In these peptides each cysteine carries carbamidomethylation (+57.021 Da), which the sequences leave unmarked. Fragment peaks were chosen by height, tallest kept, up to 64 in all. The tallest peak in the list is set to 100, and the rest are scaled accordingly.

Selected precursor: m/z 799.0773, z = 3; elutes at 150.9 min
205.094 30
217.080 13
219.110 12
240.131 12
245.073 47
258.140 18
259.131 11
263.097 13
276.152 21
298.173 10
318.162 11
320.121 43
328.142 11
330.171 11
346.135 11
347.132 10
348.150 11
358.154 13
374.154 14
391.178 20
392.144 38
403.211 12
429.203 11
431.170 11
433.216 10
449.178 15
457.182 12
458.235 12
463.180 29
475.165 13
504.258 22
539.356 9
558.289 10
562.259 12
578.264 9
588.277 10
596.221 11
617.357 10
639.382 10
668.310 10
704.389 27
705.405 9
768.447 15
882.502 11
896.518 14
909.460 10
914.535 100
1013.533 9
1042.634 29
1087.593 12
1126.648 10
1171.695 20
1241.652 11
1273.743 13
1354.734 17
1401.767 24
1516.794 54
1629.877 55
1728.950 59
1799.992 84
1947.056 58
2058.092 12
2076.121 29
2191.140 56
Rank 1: GFDEFAVLDETEKPLSILDEK
Confidence in the match: 99%
Formula: C108H167N23O38; Precursor error: +10.8 ppm; Explained intensity: 61%; Cleavages seen: 15 of 20; Source protein: Replication timing regulatory factor 1 S homeolog (rif1.S, I6N3H5); Taxon: Xenopus laevis; Order taken from the database: G1-F2, E10-E12, P14-L15, E20-K21
Peak labels: b2+ at 205.09, y2-H2O+ at 258.14, y2-NH3+ at 259.13, y2+ at 276.15, b3+ at 320.12, y3-NH3+ at 374.15, y3+ at 391.18, b4+ at 449.18, y4+ at 504.26, y5+ at 617.36, int. PLSILD at 639.38, y6+ at 704.39, y8-H2O+ at 896.52, y8+ at 914.54, y9+ at 1042.63, y12+ at 1401.77, y13+ at 1516.79, y14+ at 1629.88, y15+ at 1728.95, y16+ at 1799.99, y17+ at 1947.06, y18-H2O+ at 2058.09, y18+ at 2076.12, y19+ at 2191.14

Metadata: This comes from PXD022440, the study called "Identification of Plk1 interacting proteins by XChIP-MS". Organism: Xenopus laevis. The study asks which chromatin-bound and nuclear proteins interact with Polo-like kinase 1 during unperturbed DNA replication in Xenopus egg extracts. Sperm nuclei replicated in extract for 15 or 60 minutes were cross-linked, their chromatin was sheared, and it was immunoprecipitated with anti-Plk1 or pre-immune control serum before shotgun proteomics. Formaldehyde cross-linked nuclei, sonication, immunoprecipitation with anti-Plk1 or pre-immune serum on protein A Sepharose, short SDS-PAGE, in-gel trypsin digestion; nanoRSLC C18 75 cm, 180 min gradient, TripleTOF 4600, DDA top 20 CID. Recorded for this sample: material: chromatin immunoprecipitate from sperm nuclei replicated in egg extract; extract: formaldehyde cross-linked chromatin immunoprecipitation, in-gel tryptic digest. The enzyme used for digestion was trypsin. Instrument used: TripleTOF 4600.